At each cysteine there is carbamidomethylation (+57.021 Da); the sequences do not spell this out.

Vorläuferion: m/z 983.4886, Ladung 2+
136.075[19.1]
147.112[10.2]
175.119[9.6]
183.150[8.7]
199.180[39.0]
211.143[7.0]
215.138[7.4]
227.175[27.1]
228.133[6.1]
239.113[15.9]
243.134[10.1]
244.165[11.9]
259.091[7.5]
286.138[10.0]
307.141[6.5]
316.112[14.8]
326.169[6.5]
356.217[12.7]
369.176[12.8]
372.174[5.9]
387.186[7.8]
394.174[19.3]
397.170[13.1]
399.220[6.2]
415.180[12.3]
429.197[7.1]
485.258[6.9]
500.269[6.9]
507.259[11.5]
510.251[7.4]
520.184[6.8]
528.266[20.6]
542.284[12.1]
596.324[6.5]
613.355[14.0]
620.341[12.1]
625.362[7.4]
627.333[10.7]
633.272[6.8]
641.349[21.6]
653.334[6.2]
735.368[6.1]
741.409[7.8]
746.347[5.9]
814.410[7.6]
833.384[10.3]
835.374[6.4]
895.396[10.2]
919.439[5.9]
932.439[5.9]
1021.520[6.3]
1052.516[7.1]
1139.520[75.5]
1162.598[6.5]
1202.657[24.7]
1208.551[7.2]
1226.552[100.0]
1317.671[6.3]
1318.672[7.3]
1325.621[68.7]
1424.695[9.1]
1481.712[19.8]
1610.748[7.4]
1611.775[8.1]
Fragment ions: 147.112 y1 | 199.180 a2 | 215.138 IE-CO internal | 227.175 b2 | 243.134 IE internal | 259.091 EE internal | 286.138 EGV internal | 307.141 y2 | 316.112 EEG internal | 356.217 b3 | 372.174 IEE internal | 394.174 y3 | 415.180 EEGV internal | 429.197 IEEG internal | 485.258 b4 | 507.259 y4 | 520.184 PFCD internal | 542.284 b5 | 613.355 a6 | 620.341 y5 | 633.272 PFCDL internal | 641.349 b6 | 735.368 y6 | 746.347 PFCDLL internal | 895.396 y7 | 1139.520 y9 | 1208.551 y10-H2O | 1226.552 y10 | 1325.621 y11 | 1424.695 y12 | 1481.712 y13 | 1610.748 y14
Leading candidate: LIEEGVVSPFCDLLSCK
Confidence in the match: firm
Calculated mass: 1964.9587 Da; Precursor error: +2.0 ppm; Bond coverage: 14 of 16; Measured neutral mass: 1964.963 Da; Order taken from the database: P9-F10

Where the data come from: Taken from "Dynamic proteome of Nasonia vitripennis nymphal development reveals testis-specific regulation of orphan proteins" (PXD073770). The specimen is from Nasonia vitripennis. Digestion: trypsin. Which instrument? Q Exactive HF.